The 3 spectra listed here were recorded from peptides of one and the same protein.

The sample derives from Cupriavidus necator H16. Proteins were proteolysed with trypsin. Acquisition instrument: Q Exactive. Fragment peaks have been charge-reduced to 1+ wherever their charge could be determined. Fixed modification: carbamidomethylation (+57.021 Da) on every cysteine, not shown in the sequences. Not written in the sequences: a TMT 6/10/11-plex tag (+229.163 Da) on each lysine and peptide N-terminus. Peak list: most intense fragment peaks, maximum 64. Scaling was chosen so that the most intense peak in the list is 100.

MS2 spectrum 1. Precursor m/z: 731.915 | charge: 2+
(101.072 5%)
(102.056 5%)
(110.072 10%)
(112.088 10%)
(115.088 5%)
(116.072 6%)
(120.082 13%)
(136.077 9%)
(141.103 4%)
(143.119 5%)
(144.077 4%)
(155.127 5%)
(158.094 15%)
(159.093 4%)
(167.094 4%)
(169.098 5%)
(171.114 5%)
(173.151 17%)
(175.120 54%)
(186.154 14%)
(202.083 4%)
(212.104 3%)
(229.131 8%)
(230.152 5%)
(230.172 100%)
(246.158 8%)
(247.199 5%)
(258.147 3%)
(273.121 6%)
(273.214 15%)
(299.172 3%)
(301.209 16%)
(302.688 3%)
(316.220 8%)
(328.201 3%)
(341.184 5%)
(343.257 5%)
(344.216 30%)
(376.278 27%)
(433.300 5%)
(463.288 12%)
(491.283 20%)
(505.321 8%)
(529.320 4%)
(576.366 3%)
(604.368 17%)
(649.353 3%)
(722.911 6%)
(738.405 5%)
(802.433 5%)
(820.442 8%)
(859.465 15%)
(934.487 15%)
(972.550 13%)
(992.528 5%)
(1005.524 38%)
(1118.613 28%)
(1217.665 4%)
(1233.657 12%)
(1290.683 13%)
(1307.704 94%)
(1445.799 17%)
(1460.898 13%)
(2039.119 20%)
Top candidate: NFIESNALVAR
Estimated confidence: very strong
Assignments: imm(E) 102.056, imm(R-NH3) 112.088, imm(F) 120.082, y1-NH3 158.094, y1 175.120, y2-NH3 229.131, whole tag 230.172, y2 246.158, internal SNA 273.121, internal NAL 299.172, a1 316.220, y3-NH3 328.201, b1 344.216, a2 463.288, b2 491.283, a3 576.366, b3 604.368, parent-H2O²⁺ 722.911, b5-H2O 802.433, b5 820.442, y8 859.465, b6 934.487, y9 972.550, b7 1005.524, b8 1118.613, b9 1217.665

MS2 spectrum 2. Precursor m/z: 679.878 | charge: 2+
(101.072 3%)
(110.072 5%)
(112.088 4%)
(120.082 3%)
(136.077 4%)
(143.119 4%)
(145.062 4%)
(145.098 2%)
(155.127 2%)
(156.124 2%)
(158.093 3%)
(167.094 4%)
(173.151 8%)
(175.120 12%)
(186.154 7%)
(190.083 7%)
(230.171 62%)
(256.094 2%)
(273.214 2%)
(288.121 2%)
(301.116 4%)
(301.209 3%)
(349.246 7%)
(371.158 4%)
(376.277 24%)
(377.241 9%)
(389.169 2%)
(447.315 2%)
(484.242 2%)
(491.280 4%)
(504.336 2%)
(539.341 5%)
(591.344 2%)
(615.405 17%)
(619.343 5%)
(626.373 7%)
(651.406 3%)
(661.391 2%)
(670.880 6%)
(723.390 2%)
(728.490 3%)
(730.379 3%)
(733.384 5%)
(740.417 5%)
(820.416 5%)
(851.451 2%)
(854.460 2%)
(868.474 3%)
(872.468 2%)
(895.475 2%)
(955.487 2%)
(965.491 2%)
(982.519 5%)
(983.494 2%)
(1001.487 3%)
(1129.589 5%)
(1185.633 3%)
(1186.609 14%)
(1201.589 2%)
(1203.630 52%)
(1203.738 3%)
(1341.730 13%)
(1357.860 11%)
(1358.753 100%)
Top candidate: FNQNSYK
Estimated confidence: very strong
Assignments: imm(Q) 101.072, imm(F) 120.082, imm(Y) 136.077, whole tag 230.171, a1 349.246, y1 376.277, b1 377.241, b2 491.280, y2 539.341, a3 591.344, b3 619.343, y3 626.373, parent-H2O²⁺ 670.880, y4-NH3 723.390, b4 733.384, y4 740.417, b5 820.416, y5-NH3 851.451, y5 868.474, y6-NH3 965.491, y6 982.519, parent 1358.753

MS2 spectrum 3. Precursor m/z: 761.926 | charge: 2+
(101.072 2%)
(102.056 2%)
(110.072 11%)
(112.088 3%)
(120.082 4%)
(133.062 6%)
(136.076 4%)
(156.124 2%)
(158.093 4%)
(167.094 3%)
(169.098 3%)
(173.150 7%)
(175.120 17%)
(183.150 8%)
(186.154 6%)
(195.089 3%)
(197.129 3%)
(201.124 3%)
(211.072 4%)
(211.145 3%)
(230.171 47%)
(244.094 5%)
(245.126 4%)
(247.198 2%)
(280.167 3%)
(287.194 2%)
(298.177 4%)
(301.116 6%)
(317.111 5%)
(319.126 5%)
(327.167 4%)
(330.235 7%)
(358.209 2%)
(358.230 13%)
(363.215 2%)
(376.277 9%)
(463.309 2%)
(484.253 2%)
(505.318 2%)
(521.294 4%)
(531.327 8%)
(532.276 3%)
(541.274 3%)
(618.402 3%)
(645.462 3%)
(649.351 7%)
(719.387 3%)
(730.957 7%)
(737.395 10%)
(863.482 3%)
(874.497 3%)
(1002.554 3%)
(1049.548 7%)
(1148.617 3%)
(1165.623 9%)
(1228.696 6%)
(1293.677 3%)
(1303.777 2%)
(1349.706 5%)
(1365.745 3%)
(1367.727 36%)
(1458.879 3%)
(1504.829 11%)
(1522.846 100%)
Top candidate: QYQLTEGVISR
Estimated confidence: very strong
Assignments: imm(Q) 101.072, imm(E) 102.056, imm(R-NH3) 112.088, imm(Y) 136.076, y1-NH3 158.093, y1 175.120, whole tag 230.171, y2-NH3 245.126, a1 330.235, y3-NH3 358.209, b1 358.230, b2 521.294, y5 531.327, b3 649.351, b5 863.482, y8 874.497, y9 1002.554, b7 1049.548, b8 1148.617, y10 1165.623, parent 1522.846

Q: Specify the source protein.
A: DNA gyrase subunit B (gyrB, Q0KFR6).

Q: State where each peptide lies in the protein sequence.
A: FNQNSYK (116-122), QYQLTEGVISR (613-623), NFIESNALVAR (827-837).

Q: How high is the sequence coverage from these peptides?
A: 29 of the 841 residues, or 3%.